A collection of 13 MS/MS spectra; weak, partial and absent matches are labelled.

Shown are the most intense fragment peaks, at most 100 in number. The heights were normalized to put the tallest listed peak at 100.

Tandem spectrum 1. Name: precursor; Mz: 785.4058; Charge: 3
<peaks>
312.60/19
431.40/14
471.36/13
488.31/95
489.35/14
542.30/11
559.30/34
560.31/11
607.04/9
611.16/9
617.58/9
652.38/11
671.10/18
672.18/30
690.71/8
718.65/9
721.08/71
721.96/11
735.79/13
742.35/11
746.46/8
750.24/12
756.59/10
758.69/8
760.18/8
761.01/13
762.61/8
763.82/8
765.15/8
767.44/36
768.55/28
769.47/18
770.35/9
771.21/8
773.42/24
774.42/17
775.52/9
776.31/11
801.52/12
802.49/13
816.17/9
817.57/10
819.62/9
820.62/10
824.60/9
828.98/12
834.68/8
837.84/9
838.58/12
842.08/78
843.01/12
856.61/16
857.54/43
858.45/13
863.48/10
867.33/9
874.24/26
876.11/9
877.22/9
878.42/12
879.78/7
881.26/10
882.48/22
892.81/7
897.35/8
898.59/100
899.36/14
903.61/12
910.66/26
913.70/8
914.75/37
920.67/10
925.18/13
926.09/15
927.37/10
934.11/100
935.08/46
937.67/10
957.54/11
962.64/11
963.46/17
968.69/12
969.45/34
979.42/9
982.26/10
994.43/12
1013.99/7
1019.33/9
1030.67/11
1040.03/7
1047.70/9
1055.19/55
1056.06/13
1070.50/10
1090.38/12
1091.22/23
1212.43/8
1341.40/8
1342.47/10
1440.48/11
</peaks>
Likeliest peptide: YLAAVM[Oxidation]EYLAAEVLELAGNAAR 0.99
Error: -1.4 ppm
Share of listed intensity explained: 42%
Observed mass: 2353.196 Da
Peak identities:
431.40,y(4)
488.31,y(5)
489.35,y(5) isotope
542.30,y(6)-17
559.30,y(6)
560.31,y(6) isotope
607.04,b(11)^2+
672.18,y(7)
721.08,b(13)^2+
776.31,b(7)-18
801.52,y(8)
842.08,b(15)^2+
898.59,b(16)^2+
914.75,y(9)
925.18,b(17)-18^2+
934.11,b(17)^2+
957.54,b(8)
962.64,b(18)^2+
968.69,y(18)^2+
1040.03,y(20)^2+
1055.19,b(20)^2+
1070.50,b(9)

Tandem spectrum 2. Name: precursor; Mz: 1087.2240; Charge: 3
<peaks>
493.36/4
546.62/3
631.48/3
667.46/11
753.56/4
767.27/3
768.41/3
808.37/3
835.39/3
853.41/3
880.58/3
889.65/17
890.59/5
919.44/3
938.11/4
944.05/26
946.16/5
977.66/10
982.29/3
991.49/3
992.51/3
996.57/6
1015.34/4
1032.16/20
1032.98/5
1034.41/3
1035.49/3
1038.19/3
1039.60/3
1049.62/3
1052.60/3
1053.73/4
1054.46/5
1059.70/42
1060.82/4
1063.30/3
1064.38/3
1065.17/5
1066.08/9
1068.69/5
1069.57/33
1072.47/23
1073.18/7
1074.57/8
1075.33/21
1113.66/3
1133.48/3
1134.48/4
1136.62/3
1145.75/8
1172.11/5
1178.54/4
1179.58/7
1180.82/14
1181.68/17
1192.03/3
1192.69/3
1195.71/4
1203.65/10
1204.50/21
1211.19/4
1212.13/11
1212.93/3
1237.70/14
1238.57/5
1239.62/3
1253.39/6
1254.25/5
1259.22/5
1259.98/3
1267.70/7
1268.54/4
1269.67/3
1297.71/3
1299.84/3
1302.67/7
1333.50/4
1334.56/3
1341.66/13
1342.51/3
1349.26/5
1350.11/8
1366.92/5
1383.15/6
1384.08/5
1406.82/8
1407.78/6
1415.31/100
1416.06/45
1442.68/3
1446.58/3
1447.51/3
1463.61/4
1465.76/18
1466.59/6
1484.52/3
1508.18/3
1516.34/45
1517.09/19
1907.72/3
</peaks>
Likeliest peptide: QVTTPEEIAQVATISANGDGAIGNLISDAM[Oxidation]KK isolated at M+1 0.90
Share of listed intensity explained: 48%
Observed mass: 3258.650 Da (M+1 peak)
Peak identities:
493.36,y(4)
667.46,y(13)^2+
808.37,y(7)
889.65,y(18)^2+
944.05,y(28)^3+
946.16,y(19)^2+
977.66,y(29)^3+
996.57,y(20)^2+
1032.16,y(21)^2+
1035.49,y(9)
1069.57,a(10)
1072.47,y(22)-18^2+
1074.57,y(10)-18
1075.33,b(22)-18^2+
1145.75,y(23)^2+
1179.58,b(11)-17
1180.82,y(24)^2+
1237.70,y(25)^2+
1267.70,b(12)
1268.54,b(12) isotope
1366.92,y(27)^2+
1415.31,y(28)^2+
1465.76,y(29)^2+
1516.34,y(30)^2+

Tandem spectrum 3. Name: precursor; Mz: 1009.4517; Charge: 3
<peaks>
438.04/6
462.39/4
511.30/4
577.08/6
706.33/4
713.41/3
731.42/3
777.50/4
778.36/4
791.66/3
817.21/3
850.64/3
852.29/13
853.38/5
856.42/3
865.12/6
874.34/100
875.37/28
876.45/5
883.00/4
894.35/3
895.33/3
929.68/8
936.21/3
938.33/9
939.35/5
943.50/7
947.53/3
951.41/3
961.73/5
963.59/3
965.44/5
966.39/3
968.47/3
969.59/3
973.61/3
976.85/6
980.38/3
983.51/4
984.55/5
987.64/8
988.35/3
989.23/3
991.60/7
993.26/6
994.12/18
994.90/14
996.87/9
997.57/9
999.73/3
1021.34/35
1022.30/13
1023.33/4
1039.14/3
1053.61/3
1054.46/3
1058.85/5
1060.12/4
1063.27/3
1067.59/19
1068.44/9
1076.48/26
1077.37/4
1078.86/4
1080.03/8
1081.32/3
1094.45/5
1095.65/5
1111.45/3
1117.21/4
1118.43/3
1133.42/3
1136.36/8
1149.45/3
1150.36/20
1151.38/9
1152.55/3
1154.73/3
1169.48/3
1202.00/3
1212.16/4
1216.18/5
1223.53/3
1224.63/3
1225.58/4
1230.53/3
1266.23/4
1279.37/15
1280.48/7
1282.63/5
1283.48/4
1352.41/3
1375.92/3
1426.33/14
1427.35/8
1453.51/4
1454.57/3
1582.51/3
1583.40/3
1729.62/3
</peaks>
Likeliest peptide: QPKPDFGVLEEDDEFEEFPAEDWTR isolated at M+1 0.85; alternatively Q[Deamidated]PKPDFGVLEEDDEFEEFPAEDWTR 0.15
Deamidation and a 13C precursor both add about 1 Da.
Share of listed intensity explained: 47%
Observed mass: 3025.333 Da (M+1 peak)
Peak identities for the first candidate:
577.08,y(4)
706.33,y(5)
852.29,b(8)-17
853.38,b(8)-17 isotope
874.34,y(7)
875.37,y(7) isotope
938.33,b(16)^2+
1021.34,y(8)
1067.59,b(18)-18^2+
1076.48,b(18)^2+
1078.86,y(17)^2+
1094.45,b(10)-17
1111.45,b(10)
1150.36,y(9)
1151.38,y(9) isotope
1230.53,y(20)^2+
1279.37,y(10)
1280.48,y(10) isotope
1426.33,y(11) or b(24)^2+

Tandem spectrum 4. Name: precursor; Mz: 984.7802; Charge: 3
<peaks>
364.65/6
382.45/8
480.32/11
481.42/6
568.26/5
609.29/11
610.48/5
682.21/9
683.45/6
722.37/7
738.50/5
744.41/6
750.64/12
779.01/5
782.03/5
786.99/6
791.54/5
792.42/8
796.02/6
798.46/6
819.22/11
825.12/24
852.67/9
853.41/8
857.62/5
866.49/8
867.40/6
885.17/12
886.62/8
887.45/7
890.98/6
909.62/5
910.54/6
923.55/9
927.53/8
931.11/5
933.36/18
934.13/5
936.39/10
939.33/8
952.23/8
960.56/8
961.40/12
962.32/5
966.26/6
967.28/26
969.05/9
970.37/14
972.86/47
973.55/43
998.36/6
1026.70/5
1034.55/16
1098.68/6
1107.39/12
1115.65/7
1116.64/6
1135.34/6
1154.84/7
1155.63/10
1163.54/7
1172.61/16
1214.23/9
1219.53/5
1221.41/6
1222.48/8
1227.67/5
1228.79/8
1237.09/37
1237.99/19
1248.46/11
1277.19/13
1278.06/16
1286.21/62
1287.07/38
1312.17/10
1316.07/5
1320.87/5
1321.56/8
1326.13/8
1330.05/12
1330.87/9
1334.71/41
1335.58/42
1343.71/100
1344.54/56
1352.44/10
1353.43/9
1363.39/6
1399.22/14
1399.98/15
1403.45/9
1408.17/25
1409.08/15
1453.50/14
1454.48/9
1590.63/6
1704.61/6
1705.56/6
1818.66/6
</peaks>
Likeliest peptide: HEN[Deamidated]GSTEEIHLNHTMNEQQIEWFK 0.98
Error: +1.5 ppm
Share of listed intensity explained: 49%
Observed mass: 2951.319 Da
Peak identities:
480.32,y(3)
568.26,b(10)^2+
609.29,y(4)
610.48,y(4) isotope
682.21,b(12)^2+
722.37,y(5)
750.64,b(13)^2+
796.02,y(12)^2+
825.12,b(21)^3+
866.49,b(15)^2+
885.17,b(8)
909.62,y(14)^2+
923.55,b(16)^2+
936.39,b(23)^3+
960.56,y(7)-18
961.40,y(7)-17
962.32,y(7)-17 isotope
969.05,y(15)-18^2+
970.37,a(9)
998.36,b(9)
1034.55,y(16)^2+
1135.34,b(10)
1172.61,b(20)^2+
1214.23,y(19)^2+
1221.41,y(9)
1237.09,b(21)^2+
1248.46,b(11)
1277.19,y(21)-18^2+
1286.21,y(21)^2+
1321.56,b(22)-17^2+ or b(22)-18^2+
1330.05,b(22)^2+
1334.71,y(22)-18^2+ or y(10)-18
1343.71,y(22)^2+
1352.44,y(10)
1353.43,y(10) isotope
1399.22,y(23)-18^2+
1403.45,b(23)^2+
1408.17,y(23)^2+
1453.50,y(11)
1454.48,y(11) isotope
1590.63,y(12)
1704.61,y(13)
1705.56,y(13) isotope

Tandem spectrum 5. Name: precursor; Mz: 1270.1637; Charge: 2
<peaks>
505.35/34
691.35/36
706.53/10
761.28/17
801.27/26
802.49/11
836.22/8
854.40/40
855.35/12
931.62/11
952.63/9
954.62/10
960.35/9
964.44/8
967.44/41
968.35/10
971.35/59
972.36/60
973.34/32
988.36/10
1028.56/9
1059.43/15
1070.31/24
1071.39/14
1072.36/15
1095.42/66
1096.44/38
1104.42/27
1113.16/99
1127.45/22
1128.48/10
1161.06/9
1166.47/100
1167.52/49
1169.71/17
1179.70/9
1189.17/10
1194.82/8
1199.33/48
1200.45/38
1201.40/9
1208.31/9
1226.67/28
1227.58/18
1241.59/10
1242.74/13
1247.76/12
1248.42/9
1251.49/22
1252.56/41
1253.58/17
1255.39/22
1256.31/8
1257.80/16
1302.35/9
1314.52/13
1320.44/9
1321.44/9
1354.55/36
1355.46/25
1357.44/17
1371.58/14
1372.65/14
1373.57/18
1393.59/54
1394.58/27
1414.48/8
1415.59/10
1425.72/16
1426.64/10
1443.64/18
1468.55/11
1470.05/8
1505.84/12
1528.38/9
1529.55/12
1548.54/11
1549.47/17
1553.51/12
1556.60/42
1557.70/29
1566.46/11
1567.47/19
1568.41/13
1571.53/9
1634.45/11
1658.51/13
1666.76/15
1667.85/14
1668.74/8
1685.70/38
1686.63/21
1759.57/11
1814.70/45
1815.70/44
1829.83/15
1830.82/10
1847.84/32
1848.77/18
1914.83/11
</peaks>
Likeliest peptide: VTLPLTVEEYQVAQLYSVAEASK isolated at M+1 0.85
Share of listed intensity explained: 51%
Observed mass: 2538.313 Da (M+1 peak)
Peak identities:
505.35,y(5)
691.35,y(7)
854.40,y(8)
855.35,y(8) isotope
964.44,b(9)-18
967.44,y(9)
968.35,y(9) isotope
1095.42,y(10)
1096.44,y(10) isotope
1113.16,y(20)^2+
1127.45,b(10)-18
1128.48,b(10)-18 isotope
1166.47,y(11)
1167.52,y(11) isotope
1169.71,y(21)^2+
1354.55,b(12)-18
1355.46,b(12)-18 isotope
1372.65,b(12)
1393.59,y(13)
1394.58,y(13) isotope
1425.72,b(13)-18
1443.64,b(13)
1556.60,y(14)
1557.70,y(14) isotope
1571.53,b(14)
1666.76,b(15)-18
1667.85,b(15)-18 isotope
1685.70,y(15)
1686.63,y(15) isotope
1814.70,y(16)
1815.70,y(16) isotope
1829.83,b(16)-18
1847.84,b(16)
1848.77,b(16) isotope

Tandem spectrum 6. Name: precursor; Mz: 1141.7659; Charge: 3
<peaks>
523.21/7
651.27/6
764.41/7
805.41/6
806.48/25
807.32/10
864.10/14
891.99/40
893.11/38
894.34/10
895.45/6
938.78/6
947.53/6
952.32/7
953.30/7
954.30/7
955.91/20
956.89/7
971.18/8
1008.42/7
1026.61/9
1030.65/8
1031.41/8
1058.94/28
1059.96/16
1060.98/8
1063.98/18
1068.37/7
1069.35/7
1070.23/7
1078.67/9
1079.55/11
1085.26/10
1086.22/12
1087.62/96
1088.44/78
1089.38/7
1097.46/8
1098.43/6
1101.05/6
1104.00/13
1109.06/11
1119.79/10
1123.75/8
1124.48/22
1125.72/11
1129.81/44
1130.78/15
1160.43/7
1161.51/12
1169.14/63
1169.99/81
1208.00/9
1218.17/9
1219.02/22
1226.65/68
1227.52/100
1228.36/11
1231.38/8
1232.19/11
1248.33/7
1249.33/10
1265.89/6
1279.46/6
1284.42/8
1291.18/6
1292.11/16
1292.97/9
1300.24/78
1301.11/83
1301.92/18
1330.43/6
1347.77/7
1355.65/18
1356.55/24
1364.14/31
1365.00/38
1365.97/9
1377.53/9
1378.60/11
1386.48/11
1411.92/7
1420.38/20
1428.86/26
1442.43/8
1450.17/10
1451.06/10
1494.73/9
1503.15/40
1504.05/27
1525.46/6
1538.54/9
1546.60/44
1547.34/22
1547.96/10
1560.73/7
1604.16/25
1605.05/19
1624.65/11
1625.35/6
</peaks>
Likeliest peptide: NTDSC[Methylthio]QQFDYGGC[Trioxidation]QGNGNRFEDELQC[Methylthio]AQR 0.90
Error: +0.2 ppm
Share of listed intensity explained: 28%
Observed mass: 3422.276 Da
Peak identities:
523.21,y(4)
651.27,y(5)
764.41,y(6)
891.99,y(15)^2+
952.32,b(8)-18
955.91,y(16)^2+
1008.42,y(8)
1031.41,y(17)^2+
1068.37,b(9)-17
1085.26,b(9)
1104.00,y(28)^3+
1169.99,y(20)^2+
1227.52,y(21)^2+
1231.38,b(10)-17
1248.33,b(10)
1265.89,b(22)^2+
1284.42,y(10)
1301.11,y(22)^2+
1330.43,b(23)^2+
1365.00,y(23)^2+
1494.73,y(25)-18^2+
1525.46,b(26)^2+
1547.34,y(26)^2+
1625.35,b(28)^2+

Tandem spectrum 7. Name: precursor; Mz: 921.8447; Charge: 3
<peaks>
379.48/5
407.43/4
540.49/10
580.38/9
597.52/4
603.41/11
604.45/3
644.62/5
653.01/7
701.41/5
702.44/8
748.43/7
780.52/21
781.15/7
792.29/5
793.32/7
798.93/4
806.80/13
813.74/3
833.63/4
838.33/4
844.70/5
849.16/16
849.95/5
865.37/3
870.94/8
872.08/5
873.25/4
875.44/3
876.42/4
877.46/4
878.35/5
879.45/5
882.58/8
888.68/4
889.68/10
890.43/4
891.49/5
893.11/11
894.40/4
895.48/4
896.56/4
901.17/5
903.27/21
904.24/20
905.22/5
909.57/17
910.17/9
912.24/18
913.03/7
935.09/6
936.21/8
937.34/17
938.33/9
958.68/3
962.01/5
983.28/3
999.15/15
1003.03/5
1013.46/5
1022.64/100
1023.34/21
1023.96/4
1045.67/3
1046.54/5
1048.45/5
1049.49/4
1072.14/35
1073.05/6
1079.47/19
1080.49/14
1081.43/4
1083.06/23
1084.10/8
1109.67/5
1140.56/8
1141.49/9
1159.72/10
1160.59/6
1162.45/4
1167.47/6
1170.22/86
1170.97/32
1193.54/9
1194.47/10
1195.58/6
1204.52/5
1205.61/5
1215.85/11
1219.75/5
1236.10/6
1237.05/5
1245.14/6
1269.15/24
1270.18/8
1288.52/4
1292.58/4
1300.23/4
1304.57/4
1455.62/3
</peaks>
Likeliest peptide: QPVVPVVPYSPPVVHYQQPAPPAPAK isolated at M+1 0.99
Share of listed intensity explained: 41%
Observed mass: 2762.512 Da (M+1 peak)
Peak identities:
580.38,y(6)
603.41,b(6)-17
604.45,b(6)-17 isotope
701.41,b(7)-18
748.43,y(8)
780.52,y(22)^3+
849.16,y(16)^2+
870.94,b(16)-18^2+
876.42,y(9)
999.15,b(18)-18^2+
1022.64,y(19)^2+
1072.14,y(20)^2+
1083.06,b(20)-18^2+
1140.56,b(21)^2+
1167.47,y(11)
1170.22,y(22)^2+
1215.85,b(23)-18^2+
1219.75,y(23)^2+
1269.15,y(24)^2+
1304.57,y(12)

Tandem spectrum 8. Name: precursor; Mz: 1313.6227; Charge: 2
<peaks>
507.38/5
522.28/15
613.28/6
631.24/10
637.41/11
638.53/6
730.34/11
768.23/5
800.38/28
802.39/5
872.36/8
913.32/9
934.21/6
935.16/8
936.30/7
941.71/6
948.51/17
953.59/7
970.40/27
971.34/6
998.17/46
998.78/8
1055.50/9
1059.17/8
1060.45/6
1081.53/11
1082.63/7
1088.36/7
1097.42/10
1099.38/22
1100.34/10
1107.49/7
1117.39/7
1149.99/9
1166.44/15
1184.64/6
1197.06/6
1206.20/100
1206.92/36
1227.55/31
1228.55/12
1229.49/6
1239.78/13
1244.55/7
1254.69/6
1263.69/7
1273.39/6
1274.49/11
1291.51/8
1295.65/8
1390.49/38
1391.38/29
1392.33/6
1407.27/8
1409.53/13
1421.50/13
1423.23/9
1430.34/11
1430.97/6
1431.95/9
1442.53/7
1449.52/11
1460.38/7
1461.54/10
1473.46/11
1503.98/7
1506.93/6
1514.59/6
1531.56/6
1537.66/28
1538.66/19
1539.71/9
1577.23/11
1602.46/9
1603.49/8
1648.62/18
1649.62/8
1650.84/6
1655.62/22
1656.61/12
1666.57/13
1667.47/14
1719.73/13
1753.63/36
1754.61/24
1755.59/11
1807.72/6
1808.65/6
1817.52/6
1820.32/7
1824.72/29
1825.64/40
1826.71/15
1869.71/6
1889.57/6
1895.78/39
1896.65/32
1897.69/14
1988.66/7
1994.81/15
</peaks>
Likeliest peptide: VDIGMDVAASEFYKEGLYDLDFK isolated at M+1 0.99
Share of listed intensity explained: 62%
Observed mass: 2625.231 Da (M+1 peak)
Peak identities:
522.28,y(4)
613.28,b(6)-18
631.24,b(6)
730.34,b(7)
800.38,y(6)
872.36,b(9)
913.32,y(7)
948.51,y(16)^2+
970.40,y(8)
971.34,y(8) isotope
998.17,y(17)^2+
1055.50,y(18)^2+
1060.45,a(11)
1088.36,b(11)
1099.38,y(9)
1100.34,y(9) isotope
1166.44,b(21)^2+
1197.06,y(21)-18^2+
1206.20,y(21)^2+
1227.55,y(10)
1228.55,y(10) isotope
1263.69,y(22)^2+
1390.49,y(11)
1391.38,y(11) isotope
1537.66,y(12)
1538.66,y(12) isotope
1648.62,y(13)-18
1655.62,b(15)
1656.61,b(15) isotope
1666.57,y(13)
1667.47,y(13) isotope
1753.63,y(14)
1754.61,y(14) isotope
1824.72,y(15)
1825.64,b(17)
1826.71,b(17) isotope
1895.78,y(16)
1896.65,y(16) isotope
1988.66,b(18)
1994.81,y(17)

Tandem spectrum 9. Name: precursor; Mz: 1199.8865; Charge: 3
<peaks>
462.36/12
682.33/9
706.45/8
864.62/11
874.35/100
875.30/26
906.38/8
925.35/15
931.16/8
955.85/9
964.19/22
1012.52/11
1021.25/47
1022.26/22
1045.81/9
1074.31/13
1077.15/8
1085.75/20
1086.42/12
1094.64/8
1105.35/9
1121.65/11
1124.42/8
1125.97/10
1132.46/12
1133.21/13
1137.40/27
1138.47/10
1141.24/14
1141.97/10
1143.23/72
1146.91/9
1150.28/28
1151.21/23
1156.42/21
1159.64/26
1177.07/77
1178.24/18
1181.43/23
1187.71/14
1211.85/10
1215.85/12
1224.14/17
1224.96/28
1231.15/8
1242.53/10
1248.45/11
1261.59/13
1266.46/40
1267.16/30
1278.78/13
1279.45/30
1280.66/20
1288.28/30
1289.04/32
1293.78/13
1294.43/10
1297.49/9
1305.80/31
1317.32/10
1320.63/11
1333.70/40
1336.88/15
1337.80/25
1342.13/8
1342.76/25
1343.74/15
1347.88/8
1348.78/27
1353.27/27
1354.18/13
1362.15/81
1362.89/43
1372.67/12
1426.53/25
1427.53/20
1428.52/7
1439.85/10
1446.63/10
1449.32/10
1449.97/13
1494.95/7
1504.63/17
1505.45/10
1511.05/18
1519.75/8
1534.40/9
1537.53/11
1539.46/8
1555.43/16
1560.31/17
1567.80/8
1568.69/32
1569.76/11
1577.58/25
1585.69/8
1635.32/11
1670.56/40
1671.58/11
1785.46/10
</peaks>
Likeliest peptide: AEKDKQPKPDFGVLEEDDEFEEFPAEDWTR isolated at M+1 0.85; alternatively AEKDKQ[Deamidated]PKPDFGVLEEDDEFEEFPAEDWTR 0.10
Deamidation and a 13C precursor both add about 1 Da.
Share of listed intensity explained: 41%
Observed mass: 3596.638 Da (M+1 peak)
Peak identities for the first candidate:
682.33,b(6)-18
706.45,y(5)
874.35,y(7)
875.30,y(7) isotope
906.38,b(16)^2+
925.35,b(8)
964.19,b(17)^2+
1012.52,b(18)-18^2+
1021.25,y(8)
1077.15,b(19)-18^2+
1085.75,b(19)^2+
1137.40,b(10)
1138.47,b(10) isotope
1150.28,y(9)
1151.21,y(9) isotope
1159.64,b(20)^2+
1224.14,b(21)^2+
1266.46,b(11)-18
1279.45,y(10)
1289.04,b(22)^2+
1336.88,y(22)^2+
1362.15,b(23)^2+
1426.53,y(11)
1427.53,y(11) isotope
1449.32,y(24)^2+
1511.05,b(26)^2+
1537.53,y(12)-18
1555.43,y(12)
1577.58,y(26)^2+
1670.56,y(13)
1671.58,y(13) isotope
1785.46,y(14)

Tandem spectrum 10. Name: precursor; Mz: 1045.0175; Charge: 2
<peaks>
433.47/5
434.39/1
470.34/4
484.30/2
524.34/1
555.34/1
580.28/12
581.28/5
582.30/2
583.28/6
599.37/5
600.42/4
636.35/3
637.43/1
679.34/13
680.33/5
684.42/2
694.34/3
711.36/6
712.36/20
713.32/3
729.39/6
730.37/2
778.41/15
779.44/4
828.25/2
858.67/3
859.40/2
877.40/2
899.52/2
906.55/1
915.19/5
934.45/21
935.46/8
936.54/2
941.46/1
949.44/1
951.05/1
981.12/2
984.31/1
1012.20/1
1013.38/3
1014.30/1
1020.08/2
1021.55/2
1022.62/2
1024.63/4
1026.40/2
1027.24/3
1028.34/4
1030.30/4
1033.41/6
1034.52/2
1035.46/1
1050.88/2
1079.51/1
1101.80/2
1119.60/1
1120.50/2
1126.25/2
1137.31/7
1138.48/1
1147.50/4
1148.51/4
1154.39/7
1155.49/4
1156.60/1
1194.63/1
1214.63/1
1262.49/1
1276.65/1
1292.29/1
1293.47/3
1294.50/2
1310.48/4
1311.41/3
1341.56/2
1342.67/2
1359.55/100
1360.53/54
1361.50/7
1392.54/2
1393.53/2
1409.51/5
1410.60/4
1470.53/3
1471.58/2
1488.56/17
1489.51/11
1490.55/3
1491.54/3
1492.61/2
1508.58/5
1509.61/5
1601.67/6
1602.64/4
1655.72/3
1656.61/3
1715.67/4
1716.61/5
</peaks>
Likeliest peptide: GMALNLEPDN[Deamidated]VGVVVFGNDK 0.40; alternatively GMALNLEPDNVGVVVFGNDK isolated at M+1 0.40; alternatively GMALN[Deamidated]LEPDNVGVVVFGNDK 0.10
Observed mass: 2088.020 Da
Peak identities for the first candidate:
470.34,b(5)-17
580.28,y(5)
581.28,y(5) isotope
583.28,b(6)-17
679.34,y(6)
680.33,y(6) isotope
711.36,b(7)-18
712.36,b(7)-17
713.32,b(7)-17 isotope
729.39,b(7)
730.37,b(7) isotope
778.41,y(7)
779.44,y(7) isotope
934.45,y(9)
935.46,y(9) isotope
1033.41,y(10)
1034.52,y(10) isotope
1148.51,y(11)
1293.47,b(13)-18
1342.67,y(13)-18
1392.54,b(14)-18

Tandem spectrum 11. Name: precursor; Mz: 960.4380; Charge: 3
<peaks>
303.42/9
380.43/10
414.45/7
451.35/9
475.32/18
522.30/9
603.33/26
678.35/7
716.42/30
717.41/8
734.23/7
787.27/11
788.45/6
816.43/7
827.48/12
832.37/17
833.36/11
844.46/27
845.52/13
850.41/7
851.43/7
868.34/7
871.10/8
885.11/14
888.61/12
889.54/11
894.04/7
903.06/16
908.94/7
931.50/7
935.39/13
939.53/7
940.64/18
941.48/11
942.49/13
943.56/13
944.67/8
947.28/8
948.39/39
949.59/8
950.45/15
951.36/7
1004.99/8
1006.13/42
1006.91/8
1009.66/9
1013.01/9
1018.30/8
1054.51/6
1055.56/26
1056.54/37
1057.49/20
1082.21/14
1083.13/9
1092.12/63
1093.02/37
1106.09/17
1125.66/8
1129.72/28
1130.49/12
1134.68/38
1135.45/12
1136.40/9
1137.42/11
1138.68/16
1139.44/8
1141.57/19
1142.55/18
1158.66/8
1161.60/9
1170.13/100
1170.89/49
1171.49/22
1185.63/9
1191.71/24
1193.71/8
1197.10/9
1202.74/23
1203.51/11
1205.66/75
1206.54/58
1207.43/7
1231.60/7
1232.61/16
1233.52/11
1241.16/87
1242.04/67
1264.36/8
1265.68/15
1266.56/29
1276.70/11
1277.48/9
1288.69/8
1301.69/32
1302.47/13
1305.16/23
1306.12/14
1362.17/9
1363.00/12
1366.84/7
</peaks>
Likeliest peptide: EFAC[Methylthio]NGTVIEHPEYGEVLQLQGDQR isolated at M+1 0.70; alternatively EFAC[Methylthio]N[Deamidated]GTVIEHPEYGEVLQLQGDQR 0.20
Deamidation and a 13C precursor both add about 1 Da.
Observed mass: 2878.292 Da (M+1 peak)
Peak identities for the first candidate:
475.32,y(4)
603.33,y(5)
716.42,y(6)
717.41,y(6) isotope
816.43,y(14)^2+
827.48,y(7)-17
844.46,y(7)
845.52,y(7) isotope
850.41,b(8)-18
851.43,b(8)-17
868.34,b(8)
885.11,y(15)^2+
903.06,b(16)-18^2+
939.53,y(8)-18
1006.13,y(17)^2+
1018.30,b(18)^2+
1055.56,y(18)^2+
1056.54,y(9)
1057.49,y(9) isotope
1082.21,b(19)^2+
1106.09,y(19)^2+
1125.66,y(20)-18^2+
1129.72,b(20)-18^2+
1134.68,y(20)^2+
1138.68,b(20)^2+
1185.63,y(10)
1191.71,y(21)^2+
1193.71,b(21)-18^2+
1202.74,b(21)^2+
1266.56,y(22)^2+
1288.69,b(23)^2+
1301.69,y(23)^2+

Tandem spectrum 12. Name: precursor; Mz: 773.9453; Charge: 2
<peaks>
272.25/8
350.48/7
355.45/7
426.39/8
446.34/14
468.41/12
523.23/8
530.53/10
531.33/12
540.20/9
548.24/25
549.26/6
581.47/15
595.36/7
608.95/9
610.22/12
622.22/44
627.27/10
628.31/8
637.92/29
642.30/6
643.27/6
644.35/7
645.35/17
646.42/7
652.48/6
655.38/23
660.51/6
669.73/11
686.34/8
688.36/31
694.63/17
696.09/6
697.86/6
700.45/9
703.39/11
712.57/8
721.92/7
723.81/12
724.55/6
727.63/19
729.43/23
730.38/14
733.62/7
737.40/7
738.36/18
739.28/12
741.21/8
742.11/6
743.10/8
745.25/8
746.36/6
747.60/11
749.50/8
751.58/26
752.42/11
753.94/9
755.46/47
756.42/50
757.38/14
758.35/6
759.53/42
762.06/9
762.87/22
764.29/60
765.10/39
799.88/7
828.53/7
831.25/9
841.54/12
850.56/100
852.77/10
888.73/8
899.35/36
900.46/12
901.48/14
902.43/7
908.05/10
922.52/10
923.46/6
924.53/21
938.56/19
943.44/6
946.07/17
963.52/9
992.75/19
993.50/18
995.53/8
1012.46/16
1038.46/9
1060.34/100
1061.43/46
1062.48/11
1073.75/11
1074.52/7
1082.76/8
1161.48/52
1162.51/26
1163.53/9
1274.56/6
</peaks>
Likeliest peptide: TGLITPIVFEAEKK isolated at M+1 0.98
Share of listed intensity explained: 32%
Observed mass: 1545.876 Da (M+1 peak)
Peak identities:
272.25,b(3)
581.47,y(10)^2+
637.92,y(11)^2+
694.63,y(12)^2+
751.58,y(6)
752.42,y(6) isotope
764.29,p-18^2+
850.56,y(7)
924.53,b(9)-18
963.52,y(8)
1060.34,y(9)
1061.43,y(9) isotope
1161.48,y(10)
1162.51,y(10) isotope
1274.56,y(11)

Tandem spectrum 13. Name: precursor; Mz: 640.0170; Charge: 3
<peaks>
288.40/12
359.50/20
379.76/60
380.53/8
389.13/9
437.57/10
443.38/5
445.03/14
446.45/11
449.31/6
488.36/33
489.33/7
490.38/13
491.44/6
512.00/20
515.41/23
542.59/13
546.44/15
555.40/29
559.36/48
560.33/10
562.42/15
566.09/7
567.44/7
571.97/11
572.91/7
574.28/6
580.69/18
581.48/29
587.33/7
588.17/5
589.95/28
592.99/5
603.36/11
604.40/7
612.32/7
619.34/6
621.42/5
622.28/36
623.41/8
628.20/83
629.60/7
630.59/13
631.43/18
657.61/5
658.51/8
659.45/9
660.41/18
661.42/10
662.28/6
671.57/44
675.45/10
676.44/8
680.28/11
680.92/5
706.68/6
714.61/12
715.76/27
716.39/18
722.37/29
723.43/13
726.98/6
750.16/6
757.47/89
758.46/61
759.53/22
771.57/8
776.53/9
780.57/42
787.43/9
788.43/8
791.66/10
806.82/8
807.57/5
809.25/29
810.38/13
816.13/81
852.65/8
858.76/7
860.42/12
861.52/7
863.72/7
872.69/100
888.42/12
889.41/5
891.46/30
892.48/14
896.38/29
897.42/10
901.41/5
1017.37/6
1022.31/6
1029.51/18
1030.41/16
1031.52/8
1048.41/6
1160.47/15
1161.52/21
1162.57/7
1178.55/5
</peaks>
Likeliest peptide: KTIMLAEIEMPGLMALR isolated at M+1 0.99
Share of listed intensity explained: 21%
Observed mass: 1917.029 Da (M+1 peak)
Peak identities:
288.40,y(2)
445.03,y(8)^2+
490.38,y(4)
491.44,y(4) isotope
515.41,b(9)^2+
566.09,y(10)^2+
571.97,b(10)-18^2+
580.69,b(10)^2+
587.33,b(5)
603.36,y(5)
629.60,b(11)^2+
630.59,y(11)^2+
660.41,y(6)
661.42,y(6) isotope
714.61,b(13)^2+
722.37,y(13)^2+
757.47,y(7)
787.43,b(7)
888.42,y(8)
889.41,y(8) isotope
1017.37,y(9)
1029.51,b(9)
1160.47,b(10)

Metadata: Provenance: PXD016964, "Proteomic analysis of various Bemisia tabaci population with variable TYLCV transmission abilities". Taxonomy: Bemisia tabaci. The sample was digested using trypsin. Instrument of acquisition: LTQ Orbitrap Velos. Fragment m/z values are accurate only to about 0.5.